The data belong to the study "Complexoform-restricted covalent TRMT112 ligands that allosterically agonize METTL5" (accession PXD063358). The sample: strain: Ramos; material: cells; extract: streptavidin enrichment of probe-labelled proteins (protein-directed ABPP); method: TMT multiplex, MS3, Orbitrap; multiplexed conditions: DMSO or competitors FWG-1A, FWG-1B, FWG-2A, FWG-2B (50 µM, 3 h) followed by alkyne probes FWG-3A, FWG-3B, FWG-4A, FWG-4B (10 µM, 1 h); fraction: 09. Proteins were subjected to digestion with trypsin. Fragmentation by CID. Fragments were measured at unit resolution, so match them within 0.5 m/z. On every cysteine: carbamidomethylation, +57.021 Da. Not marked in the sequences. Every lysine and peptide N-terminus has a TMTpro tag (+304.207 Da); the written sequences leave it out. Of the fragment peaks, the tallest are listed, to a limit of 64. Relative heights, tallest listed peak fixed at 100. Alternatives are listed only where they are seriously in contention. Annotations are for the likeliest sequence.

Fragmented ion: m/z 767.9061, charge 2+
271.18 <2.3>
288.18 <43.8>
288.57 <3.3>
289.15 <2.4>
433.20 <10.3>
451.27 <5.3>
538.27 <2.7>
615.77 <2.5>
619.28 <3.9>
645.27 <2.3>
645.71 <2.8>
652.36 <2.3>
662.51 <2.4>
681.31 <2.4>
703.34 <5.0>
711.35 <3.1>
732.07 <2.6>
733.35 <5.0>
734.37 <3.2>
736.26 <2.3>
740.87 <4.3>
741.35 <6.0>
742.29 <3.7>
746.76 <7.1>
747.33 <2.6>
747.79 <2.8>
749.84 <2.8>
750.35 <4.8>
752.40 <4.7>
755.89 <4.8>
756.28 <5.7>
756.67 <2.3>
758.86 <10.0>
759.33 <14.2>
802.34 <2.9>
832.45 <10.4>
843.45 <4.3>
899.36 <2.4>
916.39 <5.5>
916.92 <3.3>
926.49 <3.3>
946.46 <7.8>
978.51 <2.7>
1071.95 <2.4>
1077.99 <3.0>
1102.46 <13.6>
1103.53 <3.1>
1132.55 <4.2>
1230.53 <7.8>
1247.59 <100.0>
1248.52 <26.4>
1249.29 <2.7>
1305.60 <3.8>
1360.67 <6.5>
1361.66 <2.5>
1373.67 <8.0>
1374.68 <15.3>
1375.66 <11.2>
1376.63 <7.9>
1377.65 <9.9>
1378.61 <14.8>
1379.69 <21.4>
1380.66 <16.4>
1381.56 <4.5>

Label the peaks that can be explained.
288.18 -> y(2) +IR | 703.34 -> y(5) +NWD | 802.34 -> y(6) +V | 916.39 -> y(7) +N | 1102.46 -> y(8) +W | 433.20 -> b(1) +Q | 619.28 -> b(2) +W | 733.35 -> b(3) +N | 832.45 -> b(4) +V | 946.46 -> b(5) +N | 1132.55 -> b(6) +W | 1247.59 -> b(7) +D | 1360.67 -> b(8) +I | 271.18 -> y(2)-NH3 | 899.36 -> y(7)-NH3 | 1230.53 -> b(7)-NH3 | 758.86 -> parent-H2O(2+) | 1103.53 -> y(8) iso1 | 1248.52 -> b(7) iso1 | 1361.66 -> b(8) iso1

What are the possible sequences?
QWNVNWDIR, 99%

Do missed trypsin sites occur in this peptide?
Count: 0.

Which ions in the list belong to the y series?
y2, y5, y6, y7 and y8.